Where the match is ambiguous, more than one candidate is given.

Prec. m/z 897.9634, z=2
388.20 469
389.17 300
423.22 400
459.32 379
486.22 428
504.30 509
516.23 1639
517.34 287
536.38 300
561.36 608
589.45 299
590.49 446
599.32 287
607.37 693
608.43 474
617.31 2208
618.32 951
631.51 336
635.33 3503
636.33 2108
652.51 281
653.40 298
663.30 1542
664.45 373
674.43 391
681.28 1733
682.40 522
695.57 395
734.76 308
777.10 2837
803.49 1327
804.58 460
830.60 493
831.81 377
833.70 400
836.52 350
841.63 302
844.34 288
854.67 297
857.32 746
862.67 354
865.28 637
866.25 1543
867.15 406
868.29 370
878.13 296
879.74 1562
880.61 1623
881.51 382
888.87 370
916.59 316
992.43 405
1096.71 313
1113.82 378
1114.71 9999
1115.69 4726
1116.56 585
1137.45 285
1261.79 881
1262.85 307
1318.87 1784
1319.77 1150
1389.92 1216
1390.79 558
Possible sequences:
1. ELYAGM[+15.9949]PTIQ[+0.9840]ITALEK (confidence 99%)
Precursor error: +0.1 ppm
Share of listed intensity explained: 61%
Bonds covered: 10 of 15
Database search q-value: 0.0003
Order not shown by the fragments: P7-T8, T12-K16
Peak assignments: y5 (561.36) | y6 (674.43) | y7 (803.49) | y8 (916.59) | y10 (1114.71) | y11 (1261.79) | y11(2+) (631.51) | y12 (1318.87) | y13 (1389.92) | y14(2+) (777.10) | y15(2+) (833.70) | b6 (681.28) | b8 (879.74) | b9 (992.43) | y10-18 (1096.71) | b3-18 (388.20) | b4-18 (459.32) | b5-18 (516.23) | b6-18 (663.30) | a6 (653.40) | b5-18 13C (517.34) | b6-18 13C (664.45) | b6 13C (682.40) | y7 13C (804.58) | y10 13C (1115.69) | y11 13C (1262.85) | y12 13C (1319.77) | y13 13C (1390.79)

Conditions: Material from Homo sapiens was analysed. Sample conditions: strain: HEK293T; material: cells; treatment: bait: MALAT1-targeting guide RNA; method: CARPID proximity labelling, LC-MS/MS. Peptides were produced with trypsin as the protease. Expect fragment mass errors of up to 0.5 m/z.